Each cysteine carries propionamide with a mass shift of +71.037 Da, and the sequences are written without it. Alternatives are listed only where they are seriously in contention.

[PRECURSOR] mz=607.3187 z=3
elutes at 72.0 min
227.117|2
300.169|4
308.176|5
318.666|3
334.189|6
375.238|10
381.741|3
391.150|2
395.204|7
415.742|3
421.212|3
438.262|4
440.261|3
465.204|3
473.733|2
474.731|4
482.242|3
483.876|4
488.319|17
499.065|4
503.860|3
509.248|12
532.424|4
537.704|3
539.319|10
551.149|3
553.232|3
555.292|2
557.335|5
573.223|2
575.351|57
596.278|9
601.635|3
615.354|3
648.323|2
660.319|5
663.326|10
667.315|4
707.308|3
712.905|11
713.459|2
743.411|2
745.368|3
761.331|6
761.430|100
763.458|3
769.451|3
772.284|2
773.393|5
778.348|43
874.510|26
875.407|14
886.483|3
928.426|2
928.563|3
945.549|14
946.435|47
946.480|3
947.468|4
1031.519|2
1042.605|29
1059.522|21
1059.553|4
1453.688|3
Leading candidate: AVHSNPGDPALWSLLSR
Match probability: 0.99
PTMs: none | Elemental formula: C81H126N24O24 | Precursor error: -1.9 ppm | Matched intensity: 72% | From protein: Superkiller complex protein 3 (SKIC3, Q6PGP7) | Residues: 1185-1201 | Observed mass: 1818.934 Da | Stretches of unproven order: A1-H3, P6-G7, L15-R17
Assignments:
375.238 → y(3)
488.319 → y(4)
575.351 → y(5)
761.430 → y(6)
874.510 → y(7)
945.549 → y(8)
1042.605 → y(9)
308.176 → b(3)
395.204 → b(4)
509.248 → b(5)
663.326 → b(7)
778.348 → b(8)
875.407 → b(9)
946.435 → b(10)
1059.522 → b(11)
557.335 → y(5)-H2O
928.426 → b(10)-H2O
465.204 → b(10)-NH3^2+
300.169 → LW internal
555.292 → PALWS internal

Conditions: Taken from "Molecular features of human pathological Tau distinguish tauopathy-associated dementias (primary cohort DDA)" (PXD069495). The material is from Homo sapiens. Conditions of this sample: material: cerebral cortex; clinical group: chronic traumatic encephalopathy; extract: sarkosyl-insoluble fraction. Protease used: trypsin. Recorded on timsTOF Pro.